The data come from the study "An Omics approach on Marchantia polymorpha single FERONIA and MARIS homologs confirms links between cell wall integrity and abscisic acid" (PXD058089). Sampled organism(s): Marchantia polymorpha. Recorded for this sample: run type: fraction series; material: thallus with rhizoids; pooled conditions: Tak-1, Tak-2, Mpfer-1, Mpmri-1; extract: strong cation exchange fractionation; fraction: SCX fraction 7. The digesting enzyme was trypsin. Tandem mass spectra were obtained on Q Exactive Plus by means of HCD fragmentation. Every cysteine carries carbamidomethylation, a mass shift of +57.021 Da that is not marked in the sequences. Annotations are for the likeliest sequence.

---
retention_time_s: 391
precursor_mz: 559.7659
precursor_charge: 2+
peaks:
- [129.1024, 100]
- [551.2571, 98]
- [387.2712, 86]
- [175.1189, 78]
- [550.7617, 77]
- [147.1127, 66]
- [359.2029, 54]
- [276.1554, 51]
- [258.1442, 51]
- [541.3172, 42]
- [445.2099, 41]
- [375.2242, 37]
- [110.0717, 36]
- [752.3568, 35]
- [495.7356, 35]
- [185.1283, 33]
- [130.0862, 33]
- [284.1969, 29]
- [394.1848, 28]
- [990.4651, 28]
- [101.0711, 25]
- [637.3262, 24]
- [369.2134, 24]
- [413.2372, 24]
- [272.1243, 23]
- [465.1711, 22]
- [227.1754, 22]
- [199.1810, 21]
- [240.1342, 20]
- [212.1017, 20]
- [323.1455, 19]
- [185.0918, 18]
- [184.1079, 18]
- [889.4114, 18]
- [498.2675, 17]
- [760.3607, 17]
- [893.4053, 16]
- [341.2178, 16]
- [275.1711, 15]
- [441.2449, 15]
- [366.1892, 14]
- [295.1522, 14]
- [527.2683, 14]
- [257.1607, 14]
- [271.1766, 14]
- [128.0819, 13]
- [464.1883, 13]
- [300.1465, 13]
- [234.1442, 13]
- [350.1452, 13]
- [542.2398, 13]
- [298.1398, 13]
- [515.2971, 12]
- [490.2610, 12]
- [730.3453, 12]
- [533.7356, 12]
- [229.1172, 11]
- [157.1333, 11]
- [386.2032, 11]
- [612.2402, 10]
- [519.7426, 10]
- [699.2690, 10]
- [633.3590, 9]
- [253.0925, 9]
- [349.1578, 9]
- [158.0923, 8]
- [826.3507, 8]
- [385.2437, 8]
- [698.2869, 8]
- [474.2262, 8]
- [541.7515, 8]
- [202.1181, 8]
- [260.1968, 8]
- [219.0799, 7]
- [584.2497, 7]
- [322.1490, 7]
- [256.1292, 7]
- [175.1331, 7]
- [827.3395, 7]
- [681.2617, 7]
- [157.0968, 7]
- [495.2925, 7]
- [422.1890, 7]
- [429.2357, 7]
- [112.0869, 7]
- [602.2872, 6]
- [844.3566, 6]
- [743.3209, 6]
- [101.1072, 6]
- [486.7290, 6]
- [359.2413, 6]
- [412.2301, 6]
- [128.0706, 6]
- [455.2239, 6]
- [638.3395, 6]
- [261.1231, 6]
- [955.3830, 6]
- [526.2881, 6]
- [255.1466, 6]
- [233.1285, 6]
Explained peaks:
147.1127,y1
275.1711,y2
490.2610,y4
637.3262,y5
752.3568,y6
889.4114,y7
445.2099,y7 2+
990.4651,y8
495.7356,y8 2+
844.3566,b7
129.1024,y1-H2O
130.0862,y1-NH3
257.1607,y2-H2O
258.1442,y2-NH3
386.2032,y3-NH3
486.7290,y8-H2O 2+
212.1017,b2-H2O
349.1578,b3-H2O
350.1452,b3-NH3
464.1883,b4-H2O
465.1711,b4-NH3
612.2402,b5-NH3
698.2869,b6-H2O
699.2690,b6-NH3
826.3507,b7-H2O
955.3830,b8-NH3
101.0711,a1
202.1181,a2
550.7617,prec-H2O 2+
101.1072,immonium K
110.0717,immonium H
Peptide matches:
* QTHDFSQQK [0.99]
Modifications: none
Chemical formula: C47H71N15O17
Monoisotopic mass: 1117.5152 Da
Precursor error: +1.8 ppm
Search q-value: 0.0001
Order not fixed by the main ion series: S6-Q7